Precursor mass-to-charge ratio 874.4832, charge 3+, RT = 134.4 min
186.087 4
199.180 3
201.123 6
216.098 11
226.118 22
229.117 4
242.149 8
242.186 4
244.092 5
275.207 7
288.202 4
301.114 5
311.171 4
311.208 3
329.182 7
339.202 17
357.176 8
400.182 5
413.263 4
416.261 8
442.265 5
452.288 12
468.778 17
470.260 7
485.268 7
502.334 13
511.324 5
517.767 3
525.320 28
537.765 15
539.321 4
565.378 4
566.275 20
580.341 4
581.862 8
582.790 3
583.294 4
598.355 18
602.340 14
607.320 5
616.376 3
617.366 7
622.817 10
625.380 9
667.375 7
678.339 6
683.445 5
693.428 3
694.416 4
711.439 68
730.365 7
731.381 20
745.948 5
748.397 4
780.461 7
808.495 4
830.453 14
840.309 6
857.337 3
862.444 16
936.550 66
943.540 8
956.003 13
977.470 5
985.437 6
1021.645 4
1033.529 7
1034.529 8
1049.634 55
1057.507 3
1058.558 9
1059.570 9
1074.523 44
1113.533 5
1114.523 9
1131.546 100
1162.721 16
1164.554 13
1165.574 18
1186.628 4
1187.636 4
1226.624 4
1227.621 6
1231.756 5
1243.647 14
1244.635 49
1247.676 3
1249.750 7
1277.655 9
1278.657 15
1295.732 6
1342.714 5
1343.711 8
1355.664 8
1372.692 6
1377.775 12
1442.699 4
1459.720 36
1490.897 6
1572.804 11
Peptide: KLQDILPQIISQLGPDNMDNLKK (99%)
Molecular formula: C115H197N31O36S
Monoisotopic mass: 2620.4258 Da
Bonds covered: 18 of 22
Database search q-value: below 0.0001
Measured neutral mass: 2620.428 Da
Explained peaks: int IS (201.123), int SQ (216.098), int PQ (226.118), int DI (229.117), b2 (242.186), int QD (244.092), y2 (275.207), int ISQ-H2O (311.171), int ISQ (329.182), int LPQ (339.202), int LQD (357.176), int QIIS (442.265), int ILPQ (452.288), b8²⁺ (468.778), b4 (485.268), y4 (502.334), b9²⁺ (525.320), y9²⁺ (537.765), int PQIIS (539.321), y10²⁺ (566.275), b5-H2O (580.341), b10²⁺ (581.862), b5 (598.355), b11-H2O²⁺ (616.376), y5 (617.366), y11²⁺ (622.817), b11²⁺ (625.380), int PQIISQ (667.375), y12-NH3²⁺ (678.339), a6 (683.445), b6-H2O (693.428), b6-NH3 (694.416), b6 (711.439), y13²⁺ (730.365), y6-NH3 (731.381), b13²⁺ (745.948), y6 (748.397), b7 (808.495), y7 (862.444), b8 (936.550), y17²⁺ (956.003), y8 (977.470), a9 (1021.645), b9 (1049.634), y9 (1074.523), y10-H2O (1113.533), y10-NH3 (1114.523), y10 (1131.546), b10 (1162.721), y11-H2O (1226.624), y11-H2O iso1 (1227.621), y11 (1244.635), b11 (1249.750), y12-NH3 (1355.664), y12 (1372.692), y13-NH3 (1442.699), y13 (1459.720), b13 (1490.897), y14 (1572.804)
Probable second peptide in the scan: LQVEHPVTEMIVGQDLVEWQIR, charge 3, m/z 873.79; its peaks: b2 (242.149), y2 (288.202), y3 (416.261), b4 (470.260), y4 (602.340), b5 (607.320), y6 (830.453), y7 (943.540), b9 (1033.529), y8 (1058.558), y9 (1186.628), y10 (1243.647), b11 (1277.655), y11 (1342.714)

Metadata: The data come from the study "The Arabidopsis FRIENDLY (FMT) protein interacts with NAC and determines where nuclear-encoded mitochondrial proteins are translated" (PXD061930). Organism of origin: Arabidopsis thaliana. The study asks which proteins are near the Arabidopsis FRIENDLY (FMT) protein during translation, using TurboID proximity labelling. Seedlings expressing Turbo-FMT or the Turbo-YFP control were labelled with biotin, with or without prior cycloheximide to block translation. Biotinylated proteins were purified and identified by LC-MS/MS. Sample details: material: seedlings; time: 8 days growth, 6 h biotin labelling; medium: liquid medium; extract: streptavidin-purified biotinylated proteins, on-bead trypsin digest. Protease: trypsin. The mass spectrometer was Q Exactive Plus.